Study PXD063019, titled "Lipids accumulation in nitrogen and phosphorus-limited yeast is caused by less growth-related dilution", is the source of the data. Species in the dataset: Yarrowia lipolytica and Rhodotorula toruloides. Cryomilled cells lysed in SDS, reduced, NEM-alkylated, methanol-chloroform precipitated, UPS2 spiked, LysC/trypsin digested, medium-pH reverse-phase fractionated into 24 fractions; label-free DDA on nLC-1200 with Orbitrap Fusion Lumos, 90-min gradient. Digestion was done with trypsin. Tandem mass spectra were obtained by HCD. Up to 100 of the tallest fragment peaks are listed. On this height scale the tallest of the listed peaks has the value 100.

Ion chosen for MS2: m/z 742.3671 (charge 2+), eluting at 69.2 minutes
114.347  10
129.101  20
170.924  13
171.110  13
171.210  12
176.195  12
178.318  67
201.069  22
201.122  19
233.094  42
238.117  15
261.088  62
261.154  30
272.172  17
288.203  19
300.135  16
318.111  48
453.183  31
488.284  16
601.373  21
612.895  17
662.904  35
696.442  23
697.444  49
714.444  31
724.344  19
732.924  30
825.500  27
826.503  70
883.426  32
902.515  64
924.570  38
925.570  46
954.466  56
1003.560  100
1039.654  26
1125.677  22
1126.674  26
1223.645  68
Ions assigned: 261.154 is y2 +NK, 488.284 is y4 +NI, 601.373 is y5 +L, 714.444 is y6 +L, 902.515 is y8 +GM, 1003.560 is y9 +T, 1223.645 is y11 +GY, 261.088 is b2 +ME, 318.111 is b3 +G, 129.101 is y1-H2O, 233.094 is a2, 453.183 is internal YTGM
First choice: MEGYTGMLLNINK (confidence 99%)
Elemental formula: C64H106N16O20S2 | Error: -1.0 ppm | Bond coverage: 8 of 12 | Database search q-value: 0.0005 | Precursor neutral mass: 1482.720 Da | Order not fixed by the main ion series: M1-E2, G6-M7, N10-I11, N12-K13